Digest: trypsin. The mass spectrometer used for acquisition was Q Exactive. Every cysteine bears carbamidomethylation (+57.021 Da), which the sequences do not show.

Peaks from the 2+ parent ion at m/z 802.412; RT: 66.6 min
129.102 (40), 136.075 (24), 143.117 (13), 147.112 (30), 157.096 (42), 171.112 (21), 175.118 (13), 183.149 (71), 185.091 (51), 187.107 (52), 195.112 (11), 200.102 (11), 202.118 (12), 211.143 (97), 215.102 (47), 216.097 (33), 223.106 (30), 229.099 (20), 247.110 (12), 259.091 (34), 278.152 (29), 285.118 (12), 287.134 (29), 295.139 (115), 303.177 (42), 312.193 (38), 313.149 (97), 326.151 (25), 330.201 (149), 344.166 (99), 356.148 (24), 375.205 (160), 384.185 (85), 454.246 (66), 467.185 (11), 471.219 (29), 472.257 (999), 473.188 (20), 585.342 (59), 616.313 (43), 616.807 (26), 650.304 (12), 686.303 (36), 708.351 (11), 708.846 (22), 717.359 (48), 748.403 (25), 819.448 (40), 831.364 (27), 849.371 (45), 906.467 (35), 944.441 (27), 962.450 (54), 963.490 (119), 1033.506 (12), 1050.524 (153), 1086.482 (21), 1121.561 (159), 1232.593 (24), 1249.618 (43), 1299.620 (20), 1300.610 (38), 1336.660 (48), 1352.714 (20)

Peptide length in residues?
The peptide has 16 residues.

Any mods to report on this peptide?
No modification to report.

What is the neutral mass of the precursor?
By the relation M = (m/z − 1.00728) × 2, M is 1602.809 Da.

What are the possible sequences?
1. VAPSQASGSAYLPPMK - very strong

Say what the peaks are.
- 129.102: y1-H2O
- 136.075: Imm-Y
- 143.117: a2
- 147.112: y1
- 157.096: internal PS-CO
- 171.112: b2
- 183.149: internal LP-CO
- 185.091: internal PS
- 195.112: internal PP
- 200.102: internal QA
- 211.143: internal LP
- 216.097: internal SQ
- 229.099: internal PM
- 278.152: y2
- 287.134: internal SQA
- 295.139: internal PSQ-H2O
- 313.149: internal PSQ
- 326.151: internal PPM
- 375.205: y3
- 384.185: internal APSQ
- 454.246: y4-H2O
- 471.219: internal PSQAS
- 472.257: y4
- 585.342: y5
- 616.313: y12-H2O 2+
- 708.351: y14-H2O 2+
- 708.846: y14-NH3 2+
- 717.359: y14 2+
- 748.403: y6
- 906.467: y8
- 963.490: y9
- 1033.506: y10-NH3
- 1050.524: y10
- 1121.561: y11
- 1232.593: y12-NH3
- 1249.618: y12
- 1336.660: y13

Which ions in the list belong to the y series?
y1, y2, y3, y4, y5, y6, y8, y9, y10, y11, y12, y13 and y14.

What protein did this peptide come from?
Uncharacterized protein (MEDL_6926, A0A8S3Q833), residues 228 to 243.

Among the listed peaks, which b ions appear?
b2.